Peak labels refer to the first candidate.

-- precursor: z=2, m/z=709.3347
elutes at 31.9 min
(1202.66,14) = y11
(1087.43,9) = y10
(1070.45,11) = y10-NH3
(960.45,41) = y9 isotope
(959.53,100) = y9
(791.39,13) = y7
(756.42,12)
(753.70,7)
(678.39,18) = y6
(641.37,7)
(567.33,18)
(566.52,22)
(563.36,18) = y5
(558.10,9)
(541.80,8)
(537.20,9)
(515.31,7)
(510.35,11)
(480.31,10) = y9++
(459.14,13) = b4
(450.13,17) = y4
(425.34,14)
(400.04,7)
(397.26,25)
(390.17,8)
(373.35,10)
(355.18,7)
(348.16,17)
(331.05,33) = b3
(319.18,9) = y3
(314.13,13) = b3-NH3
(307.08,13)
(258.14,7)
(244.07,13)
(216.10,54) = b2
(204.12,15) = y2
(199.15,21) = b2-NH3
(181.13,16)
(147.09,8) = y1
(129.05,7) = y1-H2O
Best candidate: SQDQPAIDLMDGK (firm, 99%)
Monoisotopic mass: 1416.6555 Da; Error: -0.5 ppm; Intensity explained: 63%; Backbone bonds with an ion: 10 of 12; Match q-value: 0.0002; Neutral mass: 1416.655 Da; Residues whose order the peaks leave open: S1-Q2, P5-A6

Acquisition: The sample: organism: Ruminiclostridium cellulolyticum + Desulfovibrio vulgaris + Methanospirillum hungatei + Methanosaeta concilii; strain: H10 + Hildenborough + JF-1 + GP6; material: cells (quad-culture cell pellet); medium: modified VM medium with 10 g/L cellulose. Digestion: trypsin. Which instrument and fragmentation? LTQ Orbitrap Elite and HCD. Fragments were measured at unit resolution, so match them within 0.5 m/z.